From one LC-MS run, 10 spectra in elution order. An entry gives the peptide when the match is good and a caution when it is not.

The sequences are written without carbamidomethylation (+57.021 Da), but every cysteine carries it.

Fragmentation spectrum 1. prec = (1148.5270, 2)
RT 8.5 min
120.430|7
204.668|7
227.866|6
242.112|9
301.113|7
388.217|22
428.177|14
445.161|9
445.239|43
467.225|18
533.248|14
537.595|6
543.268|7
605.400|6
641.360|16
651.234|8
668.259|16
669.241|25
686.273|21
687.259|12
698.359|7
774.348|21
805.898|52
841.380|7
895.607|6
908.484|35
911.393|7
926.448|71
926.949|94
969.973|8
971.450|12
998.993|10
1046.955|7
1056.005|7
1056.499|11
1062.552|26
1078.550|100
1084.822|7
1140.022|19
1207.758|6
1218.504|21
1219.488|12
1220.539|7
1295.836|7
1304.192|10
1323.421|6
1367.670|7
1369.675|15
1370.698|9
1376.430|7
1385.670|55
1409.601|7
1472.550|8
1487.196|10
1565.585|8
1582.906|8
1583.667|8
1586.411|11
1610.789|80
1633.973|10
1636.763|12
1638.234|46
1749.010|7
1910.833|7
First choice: GENGSP(+15.99)GAPGAP(+15.99)GHP(+15.99)GPP(+15.99)GPVGPSGK, probability 35%
Explained peaks: int. P(+15.99)GA 242.112; b3 301.113; y4 388.217; b5 445.161; y5 445.239; int. P(+15.99)GAPGA 467.225; int. PGAP(+15.99)GH 533.248; y7 641.360; b8-18 668.259; b8-17 669.241; b8 686.273; y18^2 805.898; y10 908.484; b11 911.393; y21^2 926.448; y21^2 13C 926.949; y22^2 969.973; b24^2 1046.955; y12 1078.550; precursor-17^2 1140.022; b14 1218.504; y15-18 1367.670; y15 1385.670; y18 1610.789

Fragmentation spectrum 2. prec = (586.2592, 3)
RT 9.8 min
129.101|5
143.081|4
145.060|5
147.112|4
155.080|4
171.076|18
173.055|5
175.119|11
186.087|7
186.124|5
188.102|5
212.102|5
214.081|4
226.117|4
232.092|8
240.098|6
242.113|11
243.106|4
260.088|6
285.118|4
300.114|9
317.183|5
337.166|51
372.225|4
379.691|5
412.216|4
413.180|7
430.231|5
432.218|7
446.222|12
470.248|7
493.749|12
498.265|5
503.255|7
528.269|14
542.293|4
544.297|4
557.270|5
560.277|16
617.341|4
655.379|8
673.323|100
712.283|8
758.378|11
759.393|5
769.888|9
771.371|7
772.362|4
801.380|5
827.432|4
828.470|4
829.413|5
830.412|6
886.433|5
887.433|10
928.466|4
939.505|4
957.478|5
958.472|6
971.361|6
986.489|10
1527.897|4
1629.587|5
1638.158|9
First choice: DGSP(+15.99)GEP(+15.99)GANGLP(+15.99)GAAGER, probability 70%
Explained peaks: int. AA 143.081; a2 145.060; int. P(+15.99)G 171.076; b2 173.055; y1 175.119; int. AN 186.087; a3 232.092; int. P(+15.99)GA 242.113; int. GAN 243.106; b3 260.088; y7^2 337.166; int. P(+15.99)GANG 413.180; y4 432.218; y5 503.255; y6 560.277; y7 673.323; y10 957.478; b11 971.361

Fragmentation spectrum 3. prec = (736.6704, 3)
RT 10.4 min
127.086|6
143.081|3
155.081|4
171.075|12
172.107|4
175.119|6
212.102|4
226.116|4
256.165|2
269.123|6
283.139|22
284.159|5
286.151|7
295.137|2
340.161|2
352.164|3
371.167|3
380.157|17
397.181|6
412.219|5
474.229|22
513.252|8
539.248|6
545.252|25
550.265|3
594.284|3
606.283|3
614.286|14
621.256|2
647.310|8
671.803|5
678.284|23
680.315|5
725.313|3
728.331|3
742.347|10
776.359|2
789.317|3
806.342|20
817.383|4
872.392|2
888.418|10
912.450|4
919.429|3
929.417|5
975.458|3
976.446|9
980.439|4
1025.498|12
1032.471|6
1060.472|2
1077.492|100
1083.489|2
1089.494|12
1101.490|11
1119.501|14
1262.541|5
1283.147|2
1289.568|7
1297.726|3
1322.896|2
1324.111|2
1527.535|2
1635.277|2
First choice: GPAGPP(+15.99)GPP(+15.99)GASGSP(+15.99)GLQGM(+15.99)P(+15.99)GER, probability 70%
Explained peaks: a2 127.086; int. P(+15.99)G-28 143.081; b2 155.081; int. P(+15.99)G 171.075; y1 175.119; b3 226.116; b4 283.139; int. P(+15.99)GL 284.159; y2-18 286.151; int. P(+15.99)GLQ 412.219; y4 474.229; y10-64^2 513.252; y10^2 545.252; b7 550.265; y6-64 614.286; y5 621.256; b8 647.310; y6 678.284; b9-18 742.347; y7-17 789.317; y7 806.342; b10 817.383; b11 888.418; y9-64 912.450; y8 919.429; b12 975.458; y9 976.446; y10-64 1025.498; b13 1032.471; y10 1089.494; b14-18 1101.490; b14 1119.501; b16 1289.568

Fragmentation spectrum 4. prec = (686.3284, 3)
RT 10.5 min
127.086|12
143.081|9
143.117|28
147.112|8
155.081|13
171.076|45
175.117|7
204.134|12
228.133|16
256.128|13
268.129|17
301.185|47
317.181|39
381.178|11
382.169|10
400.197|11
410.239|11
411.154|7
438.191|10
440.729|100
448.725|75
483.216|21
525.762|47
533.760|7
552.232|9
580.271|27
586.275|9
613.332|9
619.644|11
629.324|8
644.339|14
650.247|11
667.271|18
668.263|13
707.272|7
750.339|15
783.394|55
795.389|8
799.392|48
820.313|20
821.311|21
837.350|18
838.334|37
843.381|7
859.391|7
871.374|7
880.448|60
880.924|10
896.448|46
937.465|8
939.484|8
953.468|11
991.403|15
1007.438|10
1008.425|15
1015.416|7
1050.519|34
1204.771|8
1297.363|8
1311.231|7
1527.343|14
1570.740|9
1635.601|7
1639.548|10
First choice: GLP(+15.99)GPP(+15.99)GNNGNPGPP(+15.99)GPSGAP(+15.99)GK, probability 20% or GLP(+15.99)GPP(+15.99)GNNGNP(+15.99)GPPGPSGAP(+15.99)GK, probability 10% or GLP(+15.99)GPP(+15.99)GNNGNP(+15.99)GPP(+15.99)GPSGAPGK, probability 5%
The fragments leave the site open.
Explained peaks for the first candidate: a2 143.117; y1 147.112; y2 204.134; int. P(+15.99)GP 268.129; y3 317.181; int. P(+15.99)GPP(+15.99) 381.178; int. PP(+15.99)GN 382.169; y9^2 400.197; y10^2 448.725; int. P(+15.99)GPSGA 483.216; y12^2 525.762; y7 629.324; y9 799.392; y10 896.448; y11 953.468; y12 1050.519

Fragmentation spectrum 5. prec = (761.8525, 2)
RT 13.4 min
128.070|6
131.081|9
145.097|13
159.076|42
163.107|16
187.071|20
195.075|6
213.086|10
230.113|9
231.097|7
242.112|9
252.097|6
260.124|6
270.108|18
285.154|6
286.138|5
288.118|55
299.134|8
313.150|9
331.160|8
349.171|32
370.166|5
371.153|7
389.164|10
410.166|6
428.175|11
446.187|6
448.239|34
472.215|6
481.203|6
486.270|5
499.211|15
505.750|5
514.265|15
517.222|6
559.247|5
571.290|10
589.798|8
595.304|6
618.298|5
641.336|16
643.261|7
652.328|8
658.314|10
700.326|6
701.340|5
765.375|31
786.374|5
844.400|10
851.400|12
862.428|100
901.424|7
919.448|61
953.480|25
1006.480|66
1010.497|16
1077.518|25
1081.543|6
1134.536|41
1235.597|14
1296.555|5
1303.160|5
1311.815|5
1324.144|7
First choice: no confident match

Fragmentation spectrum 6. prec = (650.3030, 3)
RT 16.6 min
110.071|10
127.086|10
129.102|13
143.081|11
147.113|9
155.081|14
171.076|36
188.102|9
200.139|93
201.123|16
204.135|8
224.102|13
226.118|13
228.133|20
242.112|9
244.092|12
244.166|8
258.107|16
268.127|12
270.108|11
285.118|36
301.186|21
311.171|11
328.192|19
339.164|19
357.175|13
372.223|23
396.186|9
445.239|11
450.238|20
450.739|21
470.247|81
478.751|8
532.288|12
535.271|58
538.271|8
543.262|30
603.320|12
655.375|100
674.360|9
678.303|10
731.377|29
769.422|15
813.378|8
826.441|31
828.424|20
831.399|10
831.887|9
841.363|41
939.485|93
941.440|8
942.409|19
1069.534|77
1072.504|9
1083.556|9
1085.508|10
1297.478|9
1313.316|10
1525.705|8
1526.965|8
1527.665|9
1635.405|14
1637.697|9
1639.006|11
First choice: DGPP(+15.99)GPAGNSGSP(+15.99)GNP(+15.99)GIAGPK, probability 70% or DGPPGP(+15.99)AGNSGSP(+15.99)GNP(+15.99)GIAGPK, probability 5%
The fragments leave the site open.
Explained peaks for the first candidate: y1-18 129.102; y1 147.113; int. GPA 226.118; a3 242.112; y2 244.166; int. GSP(+15.99) 258.107; int. GPP(+15.99) 268.127; b3 270.108; int. P(+15.99)GN 285.118; y3 301.186; y7^2 328.192; int. P(+15.99)GPA 339.164; y4 372.223; int. P(+15.99)GPAG 396.186; y10^2 470.247; y7 655.375; y8 769.422; y9 826.441; y19-18^2 831.399; y19-17^2 831.887; y10 939.485

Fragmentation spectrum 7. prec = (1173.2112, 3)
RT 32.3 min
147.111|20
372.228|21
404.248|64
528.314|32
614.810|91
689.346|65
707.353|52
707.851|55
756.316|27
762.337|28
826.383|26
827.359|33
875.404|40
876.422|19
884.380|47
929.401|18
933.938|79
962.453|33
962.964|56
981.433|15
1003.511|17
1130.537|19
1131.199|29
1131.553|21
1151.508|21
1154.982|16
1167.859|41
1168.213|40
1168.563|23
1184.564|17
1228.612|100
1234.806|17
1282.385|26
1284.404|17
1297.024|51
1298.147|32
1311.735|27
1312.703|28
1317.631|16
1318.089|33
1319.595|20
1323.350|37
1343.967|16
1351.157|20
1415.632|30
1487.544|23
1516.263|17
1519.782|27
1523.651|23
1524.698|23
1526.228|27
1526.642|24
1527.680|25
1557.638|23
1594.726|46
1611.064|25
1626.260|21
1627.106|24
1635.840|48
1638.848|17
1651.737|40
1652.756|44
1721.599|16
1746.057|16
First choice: GAP(+15.99)GDRGEAGPP(+15.99)GPAGFAGPP(+15.99)GADGQPGAKGEP(+15.99)GDTGVK, probability 35%
Explained peaks: y1 147.111; y4 404.248; y13^2 614.810; y7 689.346; y15^2 707.353; y15^2 13C 707.851; b8 756.316; b17^2 762.337; b19^2 826.383; b9 827.359; y9 875.404; y19-18^2 876.422; b10 884.380; y20^2 933.938; y21^2 962.453; b11 981.433; y10 1003.511; y12 1131.553; b13 1151.508; y13 1228.612; y29^2 1317.631; b15 1319.595; b18 1594.726; b19 1651.737

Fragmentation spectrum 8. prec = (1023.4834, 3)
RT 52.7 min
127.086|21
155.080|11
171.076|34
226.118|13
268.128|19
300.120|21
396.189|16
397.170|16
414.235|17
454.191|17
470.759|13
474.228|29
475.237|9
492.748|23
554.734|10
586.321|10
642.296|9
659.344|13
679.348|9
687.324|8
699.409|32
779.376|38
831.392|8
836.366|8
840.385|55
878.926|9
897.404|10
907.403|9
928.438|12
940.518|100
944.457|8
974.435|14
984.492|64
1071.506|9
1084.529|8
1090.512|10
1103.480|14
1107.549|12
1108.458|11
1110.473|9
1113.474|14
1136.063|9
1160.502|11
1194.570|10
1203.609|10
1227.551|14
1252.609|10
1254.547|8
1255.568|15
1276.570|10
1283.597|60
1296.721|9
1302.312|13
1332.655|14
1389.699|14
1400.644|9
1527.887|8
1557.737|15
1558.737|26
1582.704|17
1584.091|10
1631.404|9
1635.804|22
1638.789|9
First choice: GPQGLQGQQGGVGPAGPP(+15.99)GEP(+15.99)GEP(+15.99)GPMGPIGSR, probability 35%
Explained peaks: a2 127.086; b2 155.080; int. GPA 226.118; int. GPP(+15.99) 268.128; int. P(+15.99)GE 300.120; int. PP(+15.99)GE 397.170; y10^2 492.748; y6 586.321; y13^2 642.296; y17^2 840.385; y10 984.492; b12-17 1090.512; b12 1107.549; y13 1283.597; b15 1332.655; b16 1389.699; y16 1582.704; b19-18 1638.789

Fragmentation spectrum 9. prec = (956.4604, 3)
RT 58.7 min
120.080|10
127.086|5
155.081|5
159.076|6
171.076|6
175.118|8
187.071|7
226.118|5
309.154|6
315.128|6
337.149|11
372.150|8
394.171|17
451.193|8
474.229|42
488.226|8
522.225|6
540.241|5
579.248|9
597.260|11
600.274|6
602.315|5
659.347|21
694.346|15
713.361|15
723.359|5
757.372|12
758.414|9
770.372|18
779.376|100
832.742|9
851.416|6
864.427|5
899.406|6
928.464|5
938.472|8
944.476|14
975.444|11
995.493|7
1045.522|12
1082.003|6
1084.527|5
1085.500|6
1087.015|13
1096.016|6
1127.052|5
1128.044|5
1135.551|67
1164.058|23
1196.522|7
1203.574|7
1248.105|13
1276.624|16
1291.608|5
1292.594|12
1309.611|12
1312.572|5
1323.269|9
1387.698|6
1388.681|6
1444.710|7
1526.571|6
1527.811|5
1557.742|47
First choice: GPPGPM(+15.99)GPPGLAGPPGESGREGAPGAEGSPGR isolated at M+1, probability 40%
Explained peaks: a2 127.086; b2 155.081; y1 175.118; b4 309.154; b12 1045.522; b13-18 1084.527; b30-17^2 1309.611

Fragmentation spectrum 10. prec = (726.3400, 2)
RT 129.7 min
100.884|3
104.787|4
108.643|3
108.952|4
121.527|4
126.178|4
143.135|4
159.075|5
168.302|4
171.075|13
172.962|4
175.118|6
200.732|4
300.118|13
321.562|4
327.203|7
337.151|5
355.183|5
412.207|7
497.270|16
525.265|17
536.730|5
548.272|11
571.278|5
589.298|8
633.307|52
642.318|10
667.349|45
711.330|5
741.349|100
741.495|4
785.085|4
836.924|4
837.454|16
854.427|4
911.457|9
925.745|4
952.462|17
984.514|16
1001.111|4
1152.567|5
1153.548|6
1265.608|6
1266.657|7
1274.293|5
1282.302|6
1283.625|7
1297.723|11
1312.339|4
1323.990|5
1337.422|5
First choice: GEP(+15.99)GPSGLP(+15.99)GPP(+15.99)GER, probability 70%
Explained peaks: a2 159.075; int. P(+15.99)G 171.075; y1 175.118; b3 300.118; int. P(+15.99)GPSGL 525.265; y11^2 548.272; y5 571.278; y13^2 633.307; b8 711.330; y7 741.349; y8 854.427; y9 911.457; y12 1152.567; y13 1265.608

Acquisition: Digestion enzyme: trypsin. The spectra were recorded on LTQ Orbitrap Velos.